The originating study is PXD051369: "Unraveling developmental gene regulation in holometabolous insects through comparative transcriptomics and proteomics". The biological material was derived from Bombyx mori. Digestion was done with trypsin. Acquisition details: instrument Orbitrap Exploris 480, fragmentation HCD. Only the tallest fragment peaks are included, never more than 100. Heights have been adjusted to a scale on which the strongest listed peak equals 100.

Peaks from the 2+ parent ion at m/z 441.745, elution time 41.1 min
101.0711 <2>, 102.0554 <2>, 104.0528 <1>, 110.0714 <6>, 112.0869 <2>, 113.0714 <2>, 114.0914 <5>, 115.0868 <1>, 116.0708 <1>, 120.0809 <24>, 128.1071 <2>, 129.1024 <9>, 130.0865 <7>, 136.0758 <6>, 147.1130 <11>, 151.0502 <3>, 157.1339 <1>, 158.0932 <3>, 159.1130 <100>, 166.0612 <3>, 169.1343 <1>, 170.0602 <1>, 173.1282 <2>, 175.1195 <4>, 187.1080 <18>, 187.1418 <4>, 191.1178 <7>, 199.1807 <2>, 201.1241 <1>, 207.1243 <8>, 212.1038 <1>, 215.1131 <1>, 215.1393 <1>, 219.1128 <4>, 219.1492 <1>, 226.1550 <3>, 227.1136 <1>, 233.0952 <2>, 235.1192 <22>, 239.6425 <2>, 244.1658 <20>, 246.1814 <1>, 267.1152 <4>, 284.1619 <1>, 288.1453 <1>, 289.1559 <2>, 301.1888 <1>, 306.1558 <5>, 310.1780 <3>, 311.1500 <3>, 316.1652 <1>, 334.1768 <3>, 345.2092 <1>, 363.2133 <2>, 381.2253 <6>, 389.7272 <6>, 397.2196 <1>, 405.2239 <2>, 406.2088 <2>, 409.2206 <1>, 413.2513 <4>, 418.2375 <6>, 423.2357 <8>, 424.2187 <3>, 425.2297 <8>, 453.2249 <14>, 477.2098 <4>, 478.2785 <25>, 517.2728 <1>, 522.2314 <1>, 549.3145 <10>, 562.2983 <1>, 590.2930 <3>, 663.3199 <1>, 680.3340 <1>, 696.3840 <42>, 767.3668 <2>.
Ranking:
  SVFAPHPK (confidence 99%)
Mods: none
Explained intensity: 73%
Peptide ends: one end was not made by the enzyme
Order taken from the database: S1-V2
Assignments:
- Imm-H, 110.0714
- Imm-F, 120.0809
- y1-18, 129.1024
- y1-17, 130.0865
- y1, 147.1130
- a2, 159.1130
- b2, 187.1080
- internal-FA-28, 191.1178
- internal-PH-28, 207.1243
- internal-FA, 219.1128
- y2-18, 226.1550
- internal-PH, 235.1192
- y4(2+), 239.6425
- y2, 244.1658
- internal-APH, 306.1558
- b3-18, 316.1652
- b3, 334.1768
- y3-18, 363.2133
- y3, 381.2253
- internal-FAPH, 453.2249
- y4, 478.2785
- y5, 549.3145
- y6, 696.3840